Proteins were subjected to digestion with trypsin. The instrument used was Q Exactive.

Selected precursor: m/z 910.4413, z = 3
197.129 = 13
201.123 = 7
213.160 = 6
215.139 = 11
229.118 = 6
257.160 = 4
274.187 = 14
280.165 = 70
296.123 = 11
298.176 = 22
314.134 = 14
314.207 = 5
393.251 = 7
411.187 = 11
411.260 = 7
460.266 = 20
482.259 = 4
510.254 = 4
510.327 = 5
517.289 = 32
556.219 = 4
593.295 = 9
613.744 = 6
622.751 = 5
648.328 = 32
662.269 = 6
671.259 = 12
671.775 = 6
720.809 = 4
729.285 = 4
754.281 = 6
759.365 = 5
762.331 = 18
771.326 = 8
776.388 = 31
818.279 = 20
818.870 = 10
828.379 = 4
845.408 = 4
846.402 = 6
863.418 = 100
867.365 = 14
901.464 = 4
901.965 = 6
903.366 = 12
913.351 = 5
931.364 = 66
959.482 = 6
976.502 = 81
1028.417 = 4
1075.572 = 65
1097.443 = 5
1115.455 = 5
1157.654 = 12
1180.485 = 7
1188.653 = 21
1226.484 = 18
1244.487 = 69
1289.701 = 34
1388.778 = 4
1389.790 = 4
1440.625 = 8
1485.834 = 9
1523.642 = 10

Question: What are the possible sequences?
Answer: {"AMSEHDM(+15.99)LPSEPVTIVLSQMGWVR": 0.90, "AM(+15.99)SEHDMLPSEPVTIVLSQMGWVR": 0.05}
Too few site-determining ions to place the modification firmly.

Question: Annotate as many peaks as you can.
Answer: 863.418 is y7 | 976.502 is y8 | 280.165 is int. LPS-18 | 1244.487 is b11 | 931.364 is b8 | 1075.572 is y9 | 1289.701 is y11 | 517.289 is y4 | 648.328 is y5 | 776.388 is y6 | 298.176 is int. LPS | 1188.653 is y10 | 460.266 is y3 | 818.279 is b7 | 762.331 is b14-18^2+ | 1226.484 is b11-18 | 274.187 is y2 | 314.134 is int. PSE | 867.365 is b8-64 | 197.129 is int. PV | 903.366 is a8 | 215.139 is int. TI | 411.187 is int. PSEP | 296.123 is int. PSE-18 | 1523.642 is b14-18 | 818.870 is b15-18^2+ | 1485.834 is y13 | 771.326 is b14^2+ | 1440.625 is b13 | 201.123 is int. VT | 1180.485 is b11-64 | 411.260 is int. PVTI | 613.744 is b11-18^2+ | 754.281 is b7-64 | 662.269 is b12-18^2+ | 213.160 is int. IV | 959.482 is y8-17 | 510.327 is int. PVTIV | 913.351 is b8-18 | 622.751 is b11^2+ | 1115.455 is b10 | 759.365 is y6-17 | 1097.443 is b10-18 | 314.207 is int. VTI | 720.809 is b13^2+ | 257.160 is y2-17 | 556.219 is b5 | 1389.790 is y12 13C | 1388.778 is y12 | 845.408 is y7-18 | 510.254 is int. PSEPV | 1028.417 is b9

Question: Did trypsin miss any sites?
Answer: None present.

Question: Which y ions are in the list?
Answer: y2, y3, y4, y5, y6, y7, y8, y9, y10, y11, y12 and y13.